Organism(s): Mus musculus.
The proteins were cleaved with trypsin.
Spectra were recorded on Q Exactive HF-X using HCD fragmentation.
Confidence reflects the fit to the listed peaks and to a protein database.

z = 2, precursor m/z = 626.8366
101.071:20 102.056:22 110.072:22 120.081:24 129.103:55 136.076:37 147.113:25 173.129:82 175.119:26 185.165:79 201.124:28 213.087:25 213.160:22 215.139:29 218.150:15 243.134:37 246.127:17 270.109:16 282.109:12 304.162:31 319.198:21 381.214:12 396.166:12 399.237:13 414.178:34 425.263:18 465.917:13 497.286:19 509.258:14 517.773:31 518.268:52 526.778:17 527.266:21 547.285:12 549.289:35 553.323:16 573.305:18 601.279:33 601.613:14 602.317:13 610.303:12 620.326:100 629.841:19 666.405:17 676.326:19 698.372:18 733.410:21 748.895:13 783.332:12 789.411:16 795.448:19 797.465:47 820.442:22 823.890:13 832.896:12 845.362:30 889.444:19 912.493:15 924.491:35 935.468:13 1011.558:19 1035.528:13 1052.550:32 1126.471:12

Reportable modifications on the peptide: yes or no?
No.

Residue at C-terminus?
R (arginine).

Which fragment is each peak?
101.071 = Q immonium; 102.056 = E immonium; 110.072 = H immonium; 173.129 = a2+; 175.119 = y1+; 201.124 = b2+; 425.263 = y3+; 517.773 = y8-H2O++; 518.268 = y8-NH3++; 526.778 = y8++; 553.323 = y4+; 666.405 = y5+; 795.448 = y6+; 924.491 = y7+; 1035.528 = y8-NH3+; 1052.550 = y8+

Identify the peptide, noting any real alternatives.
SIQEELQHLR, very strong, 99%
Probably mixed in: EFHITC[+57.0215]GPDSLATETAK, 3+, precursor 626.30. Ions: 147.113 = y1+; 218.150 = y2+; 319.198 = y3+; 414.178 = b3+; 527.266 = b4+; 549.289 = y5+; 620.326 = y6+; 733.410 = y7+; 820.442 = y8+; 845.362 = b7+; 935.468 = y9+